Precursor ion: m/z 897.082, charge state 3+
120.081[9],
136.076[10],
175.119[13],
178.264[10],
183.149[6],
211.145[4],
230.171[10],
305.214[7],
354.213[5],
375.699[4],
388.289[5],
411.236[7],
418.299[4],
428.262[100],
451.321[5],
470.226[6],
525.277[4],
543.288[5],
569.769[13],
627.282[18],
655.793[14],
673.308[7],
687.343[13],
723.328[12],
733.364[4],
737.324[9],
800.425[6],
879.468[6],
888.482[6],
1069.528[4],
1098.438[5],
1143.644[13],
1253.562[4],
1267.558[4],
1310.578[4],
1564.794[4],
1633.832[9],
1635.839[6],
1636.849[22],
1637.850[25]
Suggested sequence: [TMTpro]-RC[Carbamidomethyl]ELC[Carbamidomethyl]DDGYFGDPLGSN[Deamidated]GPVR
Posterior probability: 99%
Modified residues: a TMTpro tag on the N-terminus, carbamidomethylation on C2, carbamidomethylation on C5 and deamidation on N17; Formula: C107[13C]7H174N30[15N]2O39S2; Protein match: Laminin subunit gamma-1 (Lamc1, P02468); Order not fixed by the main ion series: R1-E3, L4-D6, G11-P13, G15-S16, G18-V20
Labelled peaks:
120.08: imm. F
136.08: imm. Y
175.12: y(1)
183.15: internal PL-CO
211.15: internal PL
305.21: intact tag
354.21: y(3)-NH3
375.70: b(3)++
411.24: y(4)-NH3
428.26: y(4)
470.23: internal PLGSN[Deamidated]
543.29: y(5)
569.77: b(6)++
627.28: b(7)++
655.79: b(8)++
687.34: y(7)
733.36: b(3)-NH3
737.32: b(9)++
800.43: y(8)
879.47: y(9)-H2O
1069.53: y(11)
1253.56: b(7)
1310.58: b(8)

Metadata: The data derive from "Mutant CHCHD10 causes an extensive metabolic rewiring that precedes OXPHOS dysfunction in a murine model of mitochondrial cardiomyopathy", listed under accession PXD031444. The sample analysed here came from Mus musculus. Sample conditions: material: heart. Cleaved with trypsin. Spectra were recorded on Orbitrap Fusion Lumos using HCD fragmentation.